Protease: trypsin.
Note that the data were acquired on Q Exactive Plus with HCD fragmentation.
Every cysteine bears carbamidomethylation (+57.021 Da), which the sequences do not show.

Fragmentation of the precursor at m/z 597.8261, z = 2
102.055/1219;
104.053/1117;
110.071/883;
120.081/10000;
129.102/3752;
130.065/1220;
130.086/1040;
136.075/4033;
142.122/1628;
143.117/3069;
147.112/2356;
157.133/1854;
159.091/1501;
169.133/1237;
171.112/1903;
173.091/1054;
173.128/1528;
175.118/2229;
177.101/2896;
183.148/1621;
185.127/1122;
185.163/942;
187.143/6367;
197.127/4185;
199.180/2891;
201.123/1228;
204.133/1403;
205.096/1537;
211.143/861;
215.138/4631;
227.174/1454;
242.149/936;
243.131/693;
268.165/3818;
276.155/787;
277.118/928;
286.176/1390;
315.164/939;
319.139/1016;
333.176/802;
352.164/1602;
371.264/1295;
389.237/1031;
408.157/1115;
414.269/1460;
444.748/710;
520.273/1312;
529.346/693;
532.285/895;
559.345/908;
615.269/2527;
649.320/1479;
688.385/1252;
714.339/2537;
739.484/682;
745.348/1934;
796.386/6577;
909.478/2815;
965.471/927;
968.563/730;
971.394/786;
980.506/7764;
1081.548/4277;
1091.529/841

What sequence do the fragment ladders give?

Precursor m/z = 597.8261, charge = 2+, neutral mass = 1193.638 Da.

Take water plus a proton (19.018) as the start and read the y series from the C-terminus:
y1 147.112: +128.094 = K
y2 276.155: +129.043 = E
y3 389.237: +113.082 = L/I
y4 520.273: +131.036 = M
y5 649.320: +129.047 = E
y6 796.386: +147.066 = F
y7 909.478: +113.092 = L/I
y8 980.506: +71.028 = A
y9 1081.548: +101.042 = T
From: last y ion; to: whole peptide (MH+); difference: 113.10 = L/I

b series, reading in from the N-terminus, initial value a proton (1.007):
b2 215.138: +214.131 = a gap that fits L/I + T (order open)
b3 286.176: +71.038 = A

ITAIFEMLEK matches; calculated mass 1193.637 Da. The masses do not tell L from I, so that choice is not read from the ladders.

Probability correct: 0.99
Identified fragments:
m/z 120.081: immonium F
m/z 980.506: y8+
m/z 796.386: y6+
m/z 187.143: a2+
m/z 215.138: b2+
m/z 1081.548: y9+
m/z 197.127: b2-H2O+
m/z 268.165: b3-H2O+
m/z 129.102: y1-H2O+
m/z 909.478: y7+
m/z 147.112: y1+
m/z 157.133: internal-AI-CO
m/z 649.320: y5+
m/z 286.176: b3+
m/z 520.273: y4+
m/z 102.055: immonium E
m/z 185.127: internal-AI
m/z 104.053: immonium M
m/z 408.157: internal-FEM
m/z 173.091: internal-TA
m/z 130.086: y1-NH3+
m/z 389.237: y3+
m/z 277.118: internal-FE
m/z 276.155: y2+
m/z 243.131: internal-LE